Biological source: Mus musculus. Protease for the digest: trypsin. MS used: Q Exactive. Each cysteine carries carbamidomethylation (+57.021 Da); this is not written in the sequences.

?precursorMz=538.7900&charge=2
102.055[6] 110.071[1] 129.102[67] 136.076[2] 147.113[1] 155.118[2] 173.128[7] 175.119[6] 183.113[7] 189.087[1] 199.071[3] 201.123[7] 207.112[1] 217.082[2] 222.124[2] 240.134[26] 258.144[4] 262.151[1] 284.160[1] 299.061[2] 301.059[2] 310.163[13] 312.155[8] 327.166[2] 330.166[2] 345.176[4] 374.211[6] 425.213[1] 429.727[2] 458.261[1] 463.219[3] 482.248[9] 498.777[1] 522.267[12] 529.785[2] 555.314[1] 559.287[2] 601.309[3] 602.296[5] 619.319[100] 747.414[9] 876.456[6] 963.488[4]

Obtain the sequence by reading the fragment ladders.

For precursor m/z 538.7900 and charge 2+: neutral mass 1075.565 Da.

With water plus a proton (19.018) as the starting point, the y ladder from the C-terminus reads:
y1 175.119: +156.101 = R
y2 262.151: +87.032 = S
y3 425.213: +163.062 = Y
y4 522.267: +97.054 = P
y5 619.319: +97.052 = P
y6 747.414: +128.095 = K
y7 876.456: +129.042 = E
y8 963.488: +87.032 = S
Gap from the last y ion to MH+: 113.08 = L/I

Here is the b series, read from the N-terminus and starting from a proton (1.007):
b2 201.123: +200.116 = possibly L/I + S, or T + V (order not shown)
b3 330.166: +129.043 = E
b4 458.261: +128.095 = K
b5 555.314: +97.053 = P

The peptide that matches is LSEKPPYSR, with a calculated mass of 1075.566 Da. Telling L from I takes more than these masses.

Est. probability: 0.99
Fragment assignments:
mz,ion
102.055,imm(E)
136.076,imm(Y)
173.128,a2
175.119,y1
183.113,b2-H2O
189.087,SE-CO internal
199.071,SE-H2O internal
201.123,b2
217.082,SE internal
240.134,EK-H2O internal
258.144,EK internal
262.151,y2
310.163,y5^2+
312.155,b3-H2O
327.166,SEK-H2O internal
330.166,b3
345.176,SEK internal
374.211,y6^2+
425.213,y3
429.727,y7-H2O^2+
458.261,b4
482.248,y8^2+
522.267,y4
529.785,prec-H2O^2+
555.314,b5
601.309,y5-H2O
602.296,y5-NH3
619.319,y5
747.414,y6
876.456,y7
963.488,y8